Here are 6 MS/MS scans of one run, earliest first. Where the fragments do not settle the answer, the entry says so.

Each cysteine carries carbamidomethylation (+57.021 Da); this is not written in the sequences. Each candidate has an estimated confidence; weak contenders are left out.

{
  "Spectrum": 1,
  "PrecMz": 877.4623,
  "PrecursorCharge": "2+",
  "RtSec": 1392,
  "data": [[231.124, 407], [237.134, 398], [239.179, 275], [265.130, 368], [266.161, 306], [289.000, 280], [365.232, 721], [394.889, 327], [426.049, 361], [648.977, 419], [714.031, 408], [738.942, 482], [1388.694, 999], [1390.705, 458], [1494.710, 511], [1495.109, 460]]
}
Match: KHVPVYITEDMVGHK picked at isotope +1
Reliability: unlikely
Annotated peaks: [(266.161, "b2+"), (365.232, "b3+"), (1388.694, "y12+")]

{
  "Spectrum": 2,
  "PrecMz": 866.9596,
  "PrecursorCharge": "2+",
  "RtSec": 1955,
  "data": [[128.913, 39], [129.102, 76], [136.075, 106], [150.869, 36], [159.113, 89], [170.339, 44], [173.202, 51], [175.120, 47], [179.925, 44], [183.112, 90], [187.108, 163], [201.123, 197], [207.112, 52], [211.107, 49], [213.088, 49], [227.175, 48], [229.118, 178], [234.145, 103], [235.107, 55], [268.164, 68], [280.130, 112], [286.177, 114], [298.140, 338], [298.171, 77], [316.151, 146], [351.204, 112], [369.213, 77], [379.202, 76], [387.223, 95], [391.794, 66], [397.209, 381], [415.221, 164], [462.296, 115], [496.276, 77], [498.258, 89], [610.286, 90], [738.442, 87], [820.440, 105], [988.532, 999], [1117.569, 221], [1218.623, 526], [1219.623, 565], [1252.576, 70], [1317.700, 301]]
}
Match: EVSVVTEPASAAETTLK picked at isotope +1
Reliability: confident
PTMs: none
Molecular formula: C74H126N18O29
Share of listed intensity explained: 75%
Order taken from the database: E1-V2, P8-A9, S10-E13, T14-K17
Annotated peaks: [(129.102, "y1-H2O+"), (159.113, "internal VS-CO"), (187.108, "internal VS"), (201.123, "a2+"), (211.107, "b2-H2O+"), (229.118, "b2+"), (268.164, "internal VSV-H2O"), (286.177, "internal VSV"), (298.140, "b3-H2O+"), (316.151, "b3+"), (387.223, "a4+"), (397.209, "b4-H2O+"), (415.221, "b4+"), (462.296, "y4+"), (496.276, "b5-H2O+"), (820.440, "y8+"), (988.532, "y10+"), (1117.569, "y11+"), (1218.623, "y12+"), (1219.623, "y12+ 13C"), (1317.700, "y13+")]

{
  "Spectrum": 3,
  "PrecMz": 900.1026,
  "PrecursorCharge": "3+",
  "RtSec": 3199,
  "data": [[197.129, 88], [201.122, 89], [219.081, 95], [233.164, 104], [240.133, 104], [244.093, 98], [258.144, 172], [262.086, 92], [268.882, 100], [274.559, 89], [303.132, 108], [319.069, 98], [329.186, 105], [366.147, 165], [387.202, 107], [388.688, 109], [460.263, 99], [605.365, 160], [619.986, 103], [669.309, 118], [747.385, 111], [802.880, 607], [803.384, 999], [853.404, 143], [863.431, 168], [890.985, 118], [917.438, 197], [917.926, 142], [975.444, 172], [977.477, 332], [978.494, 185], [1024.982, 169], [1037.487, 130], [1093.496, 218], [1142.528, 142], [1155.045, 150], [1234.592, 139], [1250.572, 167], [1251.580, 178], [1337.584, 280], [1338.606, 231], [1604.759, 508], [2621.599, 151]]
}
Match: not identified

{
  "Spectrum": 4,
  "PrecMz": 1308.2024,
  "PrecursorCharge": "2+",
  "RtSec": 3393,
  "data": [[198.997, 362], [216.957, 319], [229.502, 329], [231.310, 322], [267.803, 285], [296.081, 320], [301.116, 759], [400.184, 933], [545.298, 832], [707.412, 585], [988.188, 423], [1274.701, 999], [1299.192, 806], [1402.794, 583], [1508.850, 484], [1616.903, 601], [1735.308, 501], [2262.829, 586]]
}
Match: NGEVVEGTVIDVKPDEIILNIGYK picked at isotope +1
Reliability: probable
PTMs: none
Molecular formula: C117H192N28O39
Share of listed intensity explained: 53%
Order taken from the database: N1-E3, V5-I10, D11-V12, P14-I18, L19-K24
Annotated peaks: [(301.116, "b3+"), (400.184, "b4+"), (707.412, "y6+"), (1274.701, "y11+"), (1299.192, "p-NH3++"), (1402.794, "y12+"), (1616.903, "y14+")]

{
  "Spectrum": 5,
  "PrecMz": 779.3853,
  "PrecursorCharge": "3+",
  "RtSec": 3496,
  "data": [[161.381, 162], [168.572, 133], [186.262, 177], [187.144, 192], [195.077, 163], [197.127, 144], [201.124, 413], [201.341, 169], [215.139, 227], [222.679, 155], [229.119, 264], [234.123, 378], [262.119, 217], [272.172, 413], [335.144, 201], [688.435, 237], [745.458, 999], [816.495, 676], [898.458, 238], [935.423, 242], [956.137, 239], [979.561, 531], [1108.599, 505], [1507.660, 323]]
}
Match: NFGEFYNNQIEYAGTVILSR picked at isotope +1
Reliability: probable
PTMs: none
Molecular formula: C106H155N27O33
Share of listed intensity explained: 53%
Order taken from the database: N1-F2, G3-I10, T15-R20
Annotated peaks: [(201.124, "internal TV"), (234.123, "a2+"), (262.119, "b2+"), (688.435, "y6+"), (745.458, "y7+"), (816.495, "y8+"), (979.561, "y9+"), (1108.599, "y10+")]

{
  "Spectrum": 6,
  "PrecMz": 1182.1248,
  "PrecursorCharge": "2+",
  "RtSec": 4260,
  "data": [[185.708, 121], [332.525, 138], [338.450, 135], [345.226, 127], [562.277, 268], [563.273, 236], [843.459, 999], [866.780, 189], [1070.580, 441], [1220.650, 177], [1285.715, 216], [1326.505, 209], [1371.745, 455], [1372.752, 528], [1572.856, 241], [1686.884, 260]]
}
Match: LAACFLDSLSTLNLPAIGCGIR picked at isotope +1
Reliability: probable
PTMs: only the fixed ones
Molecular formula: C103H172N28O31S2
Share of listed intensity explained: 65%
Order taken from the database: L1-L6, D7-L9, S10-L12, N13-L14, P15-I17, G18-C19, G20-R22
Annotated peaks: [(345.226, "y3+"), (562.277, "y5+"), (843.459, "y8+"), (1070.580, "y10+"), (1371.745, "y13+"), (1372.752, "y13+ 13C"), (1686.884, "y16+")]

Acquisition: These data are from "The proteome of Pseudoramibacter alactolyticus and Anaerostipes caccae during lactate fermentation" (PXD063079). Species listed for the study: Anaerostipes caccae and Pseudoramibacter alactolyticus. Mid-exponential cell pellets lysed by bead beating in deoxycholate/B-PER, TCA precipitation, reduction/alkylation, trypsin digestion, C18 tip cleanup; label-free nanoLC-MS/MS on Q Exactive, C18, positive mode, Top10 DDA. Recorded for this sample: material: cells; time: mid-exponential phase. Digestion was done with trypsin. Acquisition: HCD on Q Exactive.